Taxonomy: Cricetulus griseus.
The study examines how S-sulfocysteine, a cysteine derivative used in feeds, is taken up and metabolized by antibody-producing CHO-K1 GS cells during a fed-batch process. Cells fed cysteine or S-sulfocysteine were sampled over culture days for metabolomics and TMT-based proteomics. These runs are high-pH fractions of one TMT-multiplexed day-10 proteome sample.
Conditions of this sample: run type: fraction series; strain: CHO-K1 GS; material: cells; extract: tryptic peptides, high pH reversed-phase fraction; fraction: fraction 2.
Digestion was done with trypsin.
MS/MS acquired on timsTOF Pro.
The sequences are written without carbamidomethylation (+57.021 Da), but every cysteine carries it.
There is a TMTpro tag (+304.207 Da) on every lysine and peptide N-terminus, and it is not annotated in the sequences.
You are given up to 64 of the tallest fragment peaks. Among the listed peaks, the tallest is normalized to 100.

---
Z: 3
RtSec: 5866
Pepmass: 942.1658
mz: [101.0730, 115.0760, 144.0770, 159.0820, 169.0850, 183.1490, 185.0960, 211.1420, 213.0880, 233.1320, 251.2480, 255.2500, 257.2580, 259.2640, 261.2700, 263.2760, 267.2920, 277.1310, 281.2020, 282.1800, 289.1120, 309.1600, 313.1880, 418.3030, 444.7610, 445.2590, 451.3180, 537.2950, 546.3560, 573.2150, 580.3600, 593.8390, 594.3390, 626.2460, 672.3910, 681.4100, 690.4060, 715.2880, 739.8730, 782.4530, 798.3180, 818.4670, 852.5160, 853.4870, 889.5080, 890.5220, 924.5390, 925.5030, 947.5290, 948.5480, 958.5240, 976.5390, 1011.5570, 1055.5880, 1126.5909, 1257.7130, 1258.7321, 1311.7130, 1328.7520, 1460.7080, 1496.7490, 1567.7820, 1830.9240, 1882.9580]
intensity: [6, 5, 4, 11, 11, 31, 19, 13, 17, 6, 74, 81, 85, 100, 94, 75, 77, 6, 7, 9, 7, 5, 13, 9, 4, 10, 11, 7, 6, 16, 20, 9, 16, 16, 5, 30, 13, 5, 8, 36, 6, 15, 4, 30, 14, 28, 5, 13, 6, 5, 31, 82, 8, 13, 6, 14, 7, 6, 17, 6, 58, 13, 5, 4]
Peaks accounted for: 451.3180 [y1 +K], 580.3600 [y2 +E], 681.4100 [y3 +T], 782.4530 [y4 +T], 853.4870 [y5 +A], 924.5390 [y6 +A], 1011.5570 [y7 +S], 1126.5909 [y8 +D], 1496.7490 [y12], 1567.7820 [y13 +A], 418.3030 [b1 +L], 546.3560 [b2 +Q], 690.4060 [b4 +GS], 818.4670 [b5 +Q], 889.5080 [b6 +A], 976.5390 [b7 +S], 1257.7130 [b10 +PLA], 1328.7520 [b11 +A], 739.8730 [y12-18^2], 1830.9240 [y16-18], 672.3910 [b4-18], 958.5240 [b7-18], 1055.5880 [b8-18], 1311.7130 [b11-17], 1882.9580 [b17-18], 948.5480 [a7], 282.1800 [internal PLA], 573.2150 [internal PDASDS]
Putative peptide: LQGSQASPLAAPDASDSAATTEK
Certainty: 0.99
Calculated monoisotopic mass: 2823.4747 Da; Cleavages seen: 16 of 22; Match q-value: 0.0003; Order not shown by the fragments: G3-S4, P8-A10, P12-S15